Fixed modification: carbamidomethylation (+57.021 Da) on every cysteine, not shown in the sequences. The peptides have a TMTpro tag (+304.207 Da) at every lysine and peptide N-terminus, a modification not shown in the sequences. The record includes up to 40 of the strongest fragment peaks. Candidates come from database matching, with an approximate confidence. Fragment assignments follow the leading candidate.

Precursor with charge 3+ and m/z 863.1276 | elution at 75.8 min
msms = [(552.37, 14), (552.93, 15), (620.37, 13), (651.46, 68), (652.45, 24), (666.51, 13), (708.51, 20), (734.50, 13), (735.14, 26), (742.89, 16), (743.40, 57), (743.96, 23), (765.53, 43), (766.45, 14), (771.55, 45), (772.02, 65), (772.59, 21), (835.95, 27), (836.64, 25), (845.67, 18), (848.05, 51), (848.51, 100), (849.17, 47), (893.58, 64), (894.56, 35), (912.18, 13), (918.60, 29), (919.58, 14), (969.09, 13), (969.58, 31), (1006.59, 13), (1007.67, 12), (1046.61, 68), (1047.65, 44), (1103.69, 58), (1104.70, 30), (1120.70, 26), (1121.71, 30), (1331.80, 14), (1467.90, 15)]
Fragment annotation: [(651.46, "y_6+"), (652.45, "y_6+ iso1"), (708.51, "y_7+"), (743.40, "y_16++"), (765.53, "y_8+"), (766.45, "y_8+ iso1"), (771.55, "y_17++"), (836.64, "y_9+"), (848.05, "b_15++"), (893.58, "y_10+"), (894.56, "y_10+ iso1"), (912.18, "b_17++"), (918.60, "b_7+"), (919.58, "b_7+ iso1"), (969.09, "b_19++"), (1006.59, "y_11+"), (1046.61, "b_8+"), (1047.65, "b_8+ iso1"), (1103.69, "b_9+"), (1104.70, "b_9+ iso1"), (1120.70, "y_12+"), (1467.90, "b_13+")]
Ranked matches:
1. GPMTGGIQGPGPINIGAGGPPQGPR (confidence 90%)
PTMs: only the fixed ones | Calculated monoisotopic mass: 2586.3661 Da | Intensity explained: 61% | Bond coverage: 10 of 24 | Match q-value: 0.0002 | Protein match: Cleavage stimulation factor subunit 2 tau variant (CSTF2T, Q9H0L4) | Protein's organism: Homo sapiens | Observed mass: 2586.361 Da

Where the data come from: The sample was prepared from Homo sapiens. Recorded for this sample: material: cultured cells; extract: OOPS interface (RNA-bound proteins); mixed conditions: mesothelioma patient-derived cell lines 7T, 8T, 13T and healthy primary control cells. The protein sample was treated with trypsin for digestion. Instrument used: Orbitrap Fusion Lumos. Fragmentation used: CID. Expect fragment mass errors of up to 0.5 m/z.